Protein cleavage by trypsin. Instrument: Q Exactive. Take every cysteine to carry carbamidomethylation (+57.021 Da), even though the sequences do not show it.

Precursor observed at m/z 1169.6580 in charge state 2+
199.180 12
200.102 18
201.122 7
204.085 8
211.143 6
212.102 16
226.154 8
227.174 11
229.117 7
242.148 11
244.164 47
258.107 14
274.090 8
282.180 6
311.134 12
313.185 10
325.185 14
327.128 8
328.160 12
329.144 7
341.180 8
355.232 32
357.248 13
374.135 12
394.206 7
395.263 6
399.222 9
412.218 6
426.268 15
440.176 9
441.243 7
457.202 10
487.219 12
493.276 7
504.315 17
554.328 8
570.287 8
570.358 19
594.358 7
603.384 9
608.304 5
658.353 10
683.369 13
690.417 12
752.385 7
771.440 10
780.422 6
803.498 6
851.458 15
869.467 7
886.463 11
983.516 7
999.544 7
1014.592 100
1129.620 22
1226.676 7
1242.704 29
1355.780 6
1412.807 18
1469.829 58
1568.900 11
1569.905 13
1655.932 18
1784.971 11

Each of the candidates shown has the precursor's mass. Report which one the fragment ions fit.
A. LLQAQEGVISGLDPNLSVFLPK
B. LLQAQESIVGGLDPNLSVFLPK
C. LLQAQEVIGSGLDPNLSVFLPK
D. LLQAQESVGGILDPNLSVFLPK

Selected: D, LLQAQESVGGILDPNLSVFLPK. Number of matched b and y ions: 16 for A, 17 for B, 16 for C and 22 for D.

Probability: 0.99
Annotation: 1014.592: y9, 1469.829: y14, 244.164: y2, 355.232: b3, 1242.704: y11, 1129.620: y10, 1412.807: y13, 200.102: internal QA, 1655.932: y16, 504.315: y4, 212.102: internal PN, 426.268: b4, 851.458: b8-H2O, 325.185: internal PNL, 258.107: internal QE, 1569.905: y15 13C, 683.369: b6, 357.248: y3, 328.160: internal QAQ, 199.180: a2, 690.417: y6, 311.134: internal AQE-H2O, 1784.971: y17, 1568.900: y15, 227.174: b2, 242.148: internal LQ, 658.353: internal PNLSVF, 457.202: internal QAQE, 313.185: internal LQA, 399.222: internal GILD, 603.384: y5, 327.128: internal DPN, 554.328: b5, 226.154: y2-H2O, 752.385: b7-H2O, 201.122: internal LS, 983.516: b10, 441.243: internal LQAQ, 329.144: internal AQE, 229.117: internal LD, 869.467: b8, 412.218: internal PNLS, 1355.780: y12, 211.143: internal LP, 803.498: y7